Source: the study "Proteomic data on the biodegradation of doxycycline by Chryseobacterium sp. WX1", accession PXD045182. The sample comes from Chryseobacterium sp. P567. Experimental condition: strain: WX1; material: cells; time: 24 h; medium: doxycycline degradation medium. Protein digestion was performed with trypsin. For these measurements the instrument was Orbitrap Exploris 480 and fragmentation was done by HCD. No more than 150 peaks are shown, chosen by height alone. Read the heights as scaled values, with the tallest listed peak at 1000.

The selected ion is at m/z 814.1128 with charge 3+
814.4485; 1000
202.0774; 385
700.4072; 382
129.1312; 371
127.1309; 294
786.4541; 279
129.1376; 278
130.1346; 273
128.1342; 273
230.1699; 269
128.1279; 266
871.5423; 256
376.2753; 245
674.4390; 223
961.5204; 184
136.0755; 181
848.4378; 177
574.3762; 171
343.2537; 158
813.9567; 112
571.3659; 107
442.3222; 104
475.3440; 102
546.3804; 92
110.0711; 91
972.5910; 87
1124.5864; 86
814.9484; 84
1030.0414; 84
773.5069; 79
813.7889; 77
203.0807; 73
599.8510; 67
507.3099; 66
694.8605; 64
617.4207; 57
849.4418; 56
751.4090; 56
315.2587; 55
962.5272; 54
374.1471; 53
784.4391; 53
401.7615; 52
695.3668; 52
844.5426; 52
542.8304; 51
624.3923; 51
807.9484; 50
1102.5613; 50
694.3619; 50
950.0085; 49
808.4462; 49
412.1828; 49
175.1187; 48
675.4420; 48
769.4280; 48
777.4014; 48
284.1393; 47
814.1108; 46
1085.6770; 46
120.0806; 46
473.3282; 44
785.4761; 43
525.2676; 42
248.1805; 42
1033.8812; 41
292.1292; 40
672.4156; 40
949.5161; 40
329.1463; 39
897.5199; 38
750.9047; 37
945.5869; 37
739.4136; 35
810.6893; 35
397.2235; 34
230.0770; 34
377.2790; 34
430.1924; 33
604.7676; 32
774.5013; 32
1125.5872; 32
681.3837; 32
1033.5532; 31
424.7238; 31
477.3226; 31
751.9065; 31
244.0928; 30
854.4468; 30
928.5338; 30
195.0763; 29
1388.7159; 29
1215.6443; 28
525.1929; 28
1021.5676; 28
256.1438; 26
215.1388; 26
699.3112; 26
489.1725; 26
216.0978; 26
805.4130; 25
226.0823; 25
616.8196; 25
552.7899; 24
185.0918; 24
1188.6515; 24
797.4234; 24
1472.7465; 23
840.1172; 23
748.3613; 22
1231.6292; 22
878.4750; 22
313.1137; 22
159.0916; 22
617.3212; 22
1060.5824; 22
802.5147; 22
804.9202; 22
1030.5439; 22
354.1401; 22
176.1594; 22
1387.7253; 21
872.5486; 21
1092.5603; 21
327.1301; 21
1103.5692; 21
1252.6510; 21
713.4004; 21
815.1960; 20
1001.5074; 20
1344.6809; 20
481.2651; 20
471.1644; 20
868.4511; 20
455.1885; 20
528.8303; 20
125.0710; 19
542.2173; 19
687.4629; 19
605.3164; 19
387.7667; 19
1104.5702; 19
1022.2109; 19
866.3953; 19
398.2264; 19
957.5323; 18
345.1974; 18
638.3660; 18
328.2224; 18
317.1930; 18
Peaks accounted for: tag reporter 127.1309 | tag reporter 128.1279 | tag reporter 128.1342 | tag reporter 129.1312 | tag reporter 129.1376 | tag reporter 130.1346 | Y immonium 136.0755 | tag ion 230.1699 | y1 376.2753 | y1 isotope 377.2790 | y2 475.3440 | y3 546.3804 | b3 605.3164 | y4 617.4207 | y5 674.4390 | y5 isotope 675.4420 | b5-CH4SO 713.4004 | y6 773.5069 | b5 777.4014 | b6-CH4SO 784.4391 | prec^3 814.1108 | y7 844.5426 | b6 848.4378 | b6 isotope 849.4418 | b7-CH4SO 897.5199 | y8 945.5869 | b7 961.5204 | b7 isotope 962.5272 | b8-CH4SO 1060.5824 | b8 1124.5864 | b8 isotope 1125.5872 | b9-CH4SO 1188.6515 | b9 1252.6510
Call: [TMT6plex]-M[Oxidation]IDTAAIYQNETAVGAAVK[TMT6plex], 0.99
Mods: a TMT 6/10/11-plex tag on the N-terminus, oxidation on M1 and a TMT 6/10/11-plex tag on K19
Monoisotopic mass: 2439.3085 Da
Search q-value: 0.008
Neutral mass: 2439.317 Da
Probably mixed in: [TMT6plex]-K[TMT6plex]TNPNANPMK[TMT6plex]EEITFDDFTK[TMT6plex] (4+, m/z 814.95): y2 477.3226 | y3 624.3923 | y4 739.4136 | b3 802.5147 | y5 854.4468 | y6 1001.5074 | y7 1102.5613 | y8 1215.6443 | y9 1344.6809